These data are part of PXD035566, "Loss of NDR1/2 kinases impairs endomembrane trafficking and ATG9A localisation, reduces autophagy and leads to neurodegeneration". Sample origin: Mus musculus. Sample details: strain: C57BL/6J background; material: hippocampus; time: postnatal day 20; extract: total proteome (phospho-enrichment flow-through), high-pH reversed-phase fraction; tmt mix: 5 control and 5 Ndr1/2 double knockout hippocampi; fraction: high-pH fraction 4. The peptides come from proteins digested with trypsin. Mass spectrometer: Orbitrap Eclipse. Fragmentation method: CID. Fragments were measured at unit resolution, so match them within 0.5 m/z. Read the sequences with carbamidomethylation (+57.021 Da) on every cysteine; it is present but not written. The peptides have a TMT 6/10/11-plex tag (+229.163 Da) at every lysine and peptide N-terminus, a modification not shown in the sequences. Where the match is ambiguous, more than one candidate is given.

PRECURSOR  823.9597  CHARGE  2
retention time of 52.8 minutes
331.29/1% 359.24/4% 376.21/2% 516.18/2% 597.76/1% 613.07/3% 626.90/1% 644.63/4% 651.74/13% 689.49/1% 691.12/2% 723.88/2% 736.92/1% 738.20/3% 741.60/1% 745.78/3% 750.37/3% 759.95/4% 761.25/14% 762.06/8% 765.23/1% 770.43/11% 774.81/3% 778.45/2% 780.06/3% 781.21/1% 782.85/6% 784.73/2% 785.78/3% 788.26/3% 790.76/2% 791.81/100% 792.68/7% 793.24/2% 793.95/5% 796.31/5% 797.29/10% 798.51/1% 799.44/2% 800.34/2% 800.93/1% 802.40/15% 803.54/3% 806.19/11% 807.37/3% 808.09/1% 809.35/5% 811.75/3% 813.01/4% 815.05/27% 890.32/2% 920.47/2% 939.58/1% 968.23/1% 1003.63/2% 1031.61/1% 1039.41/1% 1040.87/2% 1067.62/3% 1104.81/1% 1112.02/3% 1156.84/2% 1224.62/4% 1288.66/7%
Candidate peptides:
- EPSTGPVAVM(ox)GK (90%)
Modifications: oxidation on M10
Theoretical neutral mass: 1645.9115 Da
Precursor error: -4.0 ppm
Share of listed intensity explained: 15%
Cleavages seen: 4 of 11
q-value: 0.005
Protein match: DnaJ heat shock protein family (Hsp40) member B5 (Dnajb5, A2AG30)
Observed mass: 1645.905 Da
Residues the ladder does not order: P2-V7, A8-V9, M10-G11
Annotation: 376.21 y1+ | 750.37 y5+ | 1288.66 y11+ | 1067.62 b9+ | 770.43 a6+ | 815.05 prec-H2O++